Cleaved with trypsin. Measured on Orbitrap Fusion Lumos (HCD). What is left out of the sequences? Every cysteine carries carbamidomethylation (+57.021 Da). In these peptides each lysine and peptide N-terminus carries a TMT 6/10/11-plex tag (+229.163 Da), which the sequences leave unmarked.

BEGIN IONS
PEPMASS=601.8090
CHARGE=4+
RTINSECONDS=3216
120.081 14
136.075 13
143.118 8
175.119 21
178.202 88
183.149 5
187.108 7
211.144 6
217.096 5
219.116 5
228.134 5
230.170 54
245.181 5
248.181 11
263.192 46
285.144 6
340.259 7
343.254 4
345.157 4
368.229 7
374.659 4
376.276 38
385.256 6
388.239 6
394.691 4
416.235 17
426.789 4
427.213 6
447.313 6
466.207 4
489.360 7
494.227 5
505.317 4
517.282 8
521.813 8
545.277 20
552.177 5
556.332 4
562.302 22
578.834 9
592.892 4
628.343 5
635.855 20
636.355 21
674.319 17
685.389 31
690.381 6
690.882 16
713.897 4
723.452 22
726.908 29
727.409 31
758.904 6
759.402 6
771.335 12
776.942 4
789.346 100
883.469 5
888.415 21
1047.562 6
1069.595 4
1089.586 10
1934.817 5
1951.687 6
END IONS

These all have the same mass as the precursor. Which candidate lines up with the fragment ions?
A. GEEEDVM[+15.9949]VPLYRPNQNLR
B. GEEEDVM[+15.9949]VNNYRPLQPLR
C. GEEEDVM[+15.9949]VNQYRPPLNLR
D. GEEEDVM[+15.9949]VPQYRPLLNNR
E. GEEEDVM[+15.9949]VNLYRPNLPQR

Candidate B, GEEEDVM[+15.9949]VNNYRPLQPLR.

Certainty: 99%
Assignments: y1 (175.12) | y3 (385.26) | y6 (723.45) | y8^2 (521.81) | y9^2 (578.83) | y10^2 (635.86) | y11^2 (685.39) | y12^2 (758.90) | b2 (416.24) | b3 (545.28) | b4 (674.32) | b5 (789.35) | b6 (888.42) | y3-17 (368.23) | y12-64^2 (726.91) | b5-18 (771.34) | a2 (388.24) | a3 (517.28) | Y immonium (136.08) | intact tag (230.17) | y10^2 isotope (636.36) | y12-64^2 isotope (727.41) | y12^2 isotope (759.40)